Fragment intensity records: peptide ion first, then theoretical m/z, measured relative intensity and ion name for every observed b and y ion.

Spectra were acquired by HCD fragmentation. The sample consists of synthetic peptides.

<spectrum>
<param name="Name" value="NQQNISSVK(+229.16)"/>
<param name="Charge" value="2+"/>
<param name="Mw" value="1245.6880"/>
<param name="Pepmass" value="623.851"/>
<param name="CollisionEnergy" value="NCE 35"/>
<mz_array>243.11 371.17 376.28 475.34 485.21 562.38 598.29 649.41 762.49 876.54 1004.59</mz_array>
<intensity_array>32 16 40 15 14 29 9 100 18 22 9</intensity_array>
<assignment>"b2+" "b3+" "y1+" "y2+" "b4+" "y3+" "b5+" "y4+" "y5+" "y6+" "y7+"</assignment>
</spectrum>

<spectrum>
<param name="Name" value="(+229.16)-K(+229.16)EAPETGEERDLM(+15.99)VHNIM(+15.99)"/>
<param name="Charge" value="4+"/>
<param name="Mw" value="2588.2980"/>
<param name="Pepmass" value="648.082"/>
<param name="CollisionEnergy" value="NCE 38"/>
<mz_array>166.05 279.14 294.22 358.74 393.18 394.26 442.78 507.31 529.29 530.24 557.83 567.63 586.34 587.43 605.33 650.86 654.34 687.36 715.38 716.47 733.05 771.06 787.51 850.95 907.49 981.01 1030.54</mz_array>
<intensity_array>50 20 6 44 5 40 4 30 6 6 11 48 15 3 42 39 100 42 9 5 6 8 6 8 10 15 5</intensity_array>
<assignment>"y1+" "y2+" "b1++" "b2++" "y3+" "b3++" "b4++" "b5++" "b10+++" "y4+" "b6++" "b11+++" "b7++" "b1+" "b12+++" "b8++" "b13+++" "b14+++" "b9++" "b2+" "b15+++" "b16+++" "b3+" "b11++" "b12++" "b13++" "b14++"</assignment>
</spectrum>

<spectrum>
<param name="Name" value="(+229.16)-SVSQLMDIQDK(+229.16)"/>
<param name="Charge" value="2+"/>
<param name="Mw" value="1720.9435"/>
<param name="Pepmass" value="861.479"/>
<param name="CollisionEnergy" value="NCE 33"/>
<mz_array>317.20 376.28 416.27 491.30 503.30 619.36 631.36 732.45 744.45 847.47 875.49 978.51 990.51 1091.60 1103.60 1219.66 1231.66 1306.69 1346.68 1405.76</mz_array>
<intensity_array>34 100 32 20 18 26 33 43 30 21 16 20 46 10 10 4 5 11 17 3</intensity_array>
<assignment>"b1+" "y1+" "b2+" "y2+" "b3+" "y3+" "b4+" "y4+" "b5+" "y5+" "b6+" "y6+" "b7+" "y7+" "b8+" "y8+" "b9+" "y9+" "b10+" "y10+"</assignment>
</spectrum>

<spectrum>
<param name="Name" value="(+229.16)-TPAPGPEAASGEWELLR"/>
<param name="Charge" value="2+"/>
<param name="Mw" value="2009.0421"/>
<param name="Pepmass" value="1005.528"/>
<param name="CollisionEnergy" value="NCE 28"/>
<mz_array>175.12 331.22 401.29 499.31 653.38 679.34 707.85 716.41 756.38 791.90 840.42 879.48 902.47 950.51 989.51 1021.55 1060.54 1108.58 1131.58 1294.65 1357.67 1414.70 1511.75 1679.84</mz_array>
<intensity_array>12 100 9 67 5 7 3 13 67 5 52 6 3 3 6 4 6 4 12 12 4 5 24 25</intensity_array>
<assignment>"y1+" "b1+" "y3+" "b3+" "b5+" "y12++" "y13++" "y5+" "y14++" "y15++" "y16++" "b7+" "y7+" "b8+" "y8+" "b9+" "y9+" "b10+" "y10+" "b12+" "y12+" "y13+" "y14+" "y16+"</assignment>
</spectrum>

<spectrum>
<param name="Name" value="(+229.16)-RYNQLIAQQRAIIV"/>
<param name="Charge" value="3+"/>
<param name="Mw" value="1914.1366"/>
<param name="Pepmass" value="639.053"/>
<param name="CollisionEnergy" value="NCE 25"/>
<mz_array>118.09 231.17 332.19 396.22 452.76 509.31 544.82 608.85 786.45 827.51 842.99 898.55 899.54 1011.63</mz_array>
<intensity_array>24 65 10 21 62 86 48 28 14 21 100 55 76 24</intensity_array>
<assignment>"y1+" "y2+" "b3++" "b4++" "b5++" "b6++" "b7++" "b8++" "b11++" "y7+" "b12++" "y8+" "b13++" "y9+"</assignment>
</spectrum>

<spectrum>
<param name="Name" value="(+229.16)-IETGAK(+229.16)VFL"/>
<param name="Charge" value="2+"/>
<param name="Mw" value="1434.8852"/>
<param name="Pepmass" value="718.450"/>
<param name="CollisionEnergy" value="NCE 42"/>
<mz_array>279.17 343.25 472.30 529.83 573.34 579.37 630.37 652.90 701.40 735.50 806.53 863.56 964.60 1093.65</mz_array>
<intensity_array>5 87 85 100 31 44 32 15 46 21 8 19 20 29</intensity_array>
<assignment>"y2+" "b1+" "b2+" "b6++" "b3+" "b7++" "b4+" "b8++" "b5+" "y4+" "y5+" "y6+" "y7+" "y8+"</assignment>
</spectrum>

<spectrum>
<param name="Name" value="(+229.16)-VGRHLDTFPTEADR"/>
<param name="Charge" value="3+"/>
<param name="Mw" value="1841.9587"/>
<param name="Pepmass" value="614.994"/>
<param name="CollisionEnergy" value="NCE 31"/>
<mz_array>175.12 271.68 329.24 340.21 344.67 361.18 396.76 454.27 504.79 542.36 578.33 591.27 626.85 651.31 677.38 688.33 741.90 757.87 777.42 834.93 907.53 936.44 1051.47 1155.65 1164.55 1301.61</mz_array>
<intensity_array>53 6 2 2 8 12 4 100 10 4 22 3 3 5 7 28 27 4 7 64 2 51 9 4 4 4</intensity_array>
<assignment>"y1+" "b3++" "b1+" "b4++" "y6++" "y3+" "b5++" "b6++" "b7++" "b3+" "b8++" "y5+" "b9++" "y11++" "b10++" "y6+" "b11++" "y13++" "b12++" "b13++" "b6+" "y8+" "y9+" "b8+" "y10+" "y11+"</assignment>
</spectrum>

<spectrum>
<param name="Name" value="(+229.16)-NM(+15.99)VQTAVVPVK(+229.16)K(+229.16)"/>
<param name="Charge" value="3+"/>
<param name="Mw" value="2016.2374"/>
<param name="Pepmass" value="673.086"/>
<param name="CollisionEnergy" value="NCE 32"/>
<mz_array>344.21 367.27 376.28 465.33 491.25 514.87 564.40 590.32 599.92 650.44 714.47 718.38 733.53 764.01 819.42 821.49 832.60 837.52 890.46 929.65 989.53 1028.72 1088.60 1127.79 1198.83 1299.88</mz_array>
<intensity_array>6 3 9 100 6 28 8 8 8 8 11 5 7 9 5 6 4 2 21 93 22 15 18 4 2 1</intensity_array>
<assignment>"b1+" "y2++" "y1+" "y4++" "b2+" "y5++" "y6++" "b3+" "y7++" "y8++" "y9++" "b4+" "y2+" "y10++" "b5+" "b11++" "y3+" "y11++" "b6+" "y4+" "b7+" "y5+" "b8+" "y6+" "y7+" "y8+"</assignment>
</spectrum>

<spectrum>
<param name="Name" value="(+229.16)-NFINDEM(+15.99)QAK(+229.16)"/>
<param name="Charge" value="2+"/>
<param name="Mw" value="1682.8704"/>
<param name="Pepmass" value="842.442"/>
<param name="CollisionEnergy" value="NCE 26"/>
<mz_array>344.21 376.28 447.31 491.28 575.37 604.37 670.84 718.41 722.41 833.44 851.45 962.48 966.48 1080.52 1109.51 1193.60 1237.57 1308.61 1340.67</mz_array>
<intensity_array>24 24 13 25 8 27 1 11 7 100 23 12 6 14 3 7 4 6 6</intensity_array>
<assignment>"b1+" "y1+" "y2+" "b2+" "y3+" "b3+" "y9++" "b4+" "y4+" "b5+" "y5+" "b6+" "y6+" "y7+" "b7+" "y8+" "b8+" "b9+" "y9+"</assignment>
</spectrum>

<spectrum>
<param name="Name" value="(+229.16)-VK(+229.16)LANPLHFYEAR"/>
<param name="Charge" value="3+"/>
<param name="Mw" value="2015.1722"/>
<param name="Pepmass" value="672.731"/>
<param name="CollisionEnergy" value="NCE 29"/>
<mz_array>175.12 246.16 329.24 343.75 400.29 411.70 435.81 492.83 516.77 538.26 541.36 573.79 597.90 666.43 685.33 739.97 821.50 822.39 844.48 870.62 886.02 921.54 935.47 984.66 1032.53 1146.57 1194.80 1217.61</mz_array>
<intensity_array>40 92 8 11 20 24 49 100 23 10 27 4 89 62 32 12 9 37 15 5 55 11 5 13 21 11 6 5</intensity_array>
<assignment>"y1+" "y2+" "b1+" "b2++" "b3++" "y6++" "b4++" "b5++" "y8++" "y4+" "b6++" "y9++" "b7++" "b8++" "y5+" "b9++" "b10++" "y6+" "y12++" "b4+" "b11++" "b12++" "y7+" "b5+" "y8+" "y9+" "b7+" "y10+"</assignment>
</spectrum>